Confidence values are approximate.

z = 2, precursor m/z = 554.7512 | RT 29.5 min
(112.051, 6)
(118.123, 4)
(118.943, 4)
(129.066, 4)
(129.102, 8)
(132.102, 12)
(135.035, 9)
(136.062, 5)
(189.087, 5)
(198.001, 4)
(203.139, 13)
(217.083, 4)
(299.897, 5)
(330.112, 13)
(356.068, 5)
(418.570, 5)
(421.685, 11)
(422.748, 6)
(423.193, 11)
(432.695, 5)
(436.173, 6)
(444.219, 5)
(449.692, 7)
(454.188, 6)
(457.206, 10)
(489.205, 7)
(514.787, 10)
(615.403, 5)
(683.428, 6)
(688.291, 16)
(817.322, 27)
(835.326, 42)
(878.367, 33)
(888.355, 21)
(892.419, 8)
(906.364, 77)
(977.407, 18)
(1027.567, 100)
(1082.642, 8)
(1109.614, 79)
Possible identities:
1. SEAREDM[+15.9949]AAL: 0.99
Elemental formula: C43H73N13O19S
Calculated mass: 1107.4866 Da
Mass error: +1.1 ppm
Share of listed intensity explained: 46%
Bonds covered: 6 of 9
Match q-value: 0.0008
Peak annotations: y1 (132.102), a2 (189.087), y2 (203.139), b2 (217.083), b4 (444.219), b9^2+ (489.205), b6 (688.291), b7-18 (817.322), b7 (835.326), a8 (878.367), b8-18 (888.355), y8 (892.419), b8 (906.364), b9 (977.407)

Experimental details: Sample source (organism): Homo sapiens. The sample: material: primary tumor tissue (colon); clinical group: colorectal adenocarcinoma; extract: HLA class I peptides (W6/32 immunoprecipitation). The samples were not digested with a protease. Acquired on Orbitrap Ascend.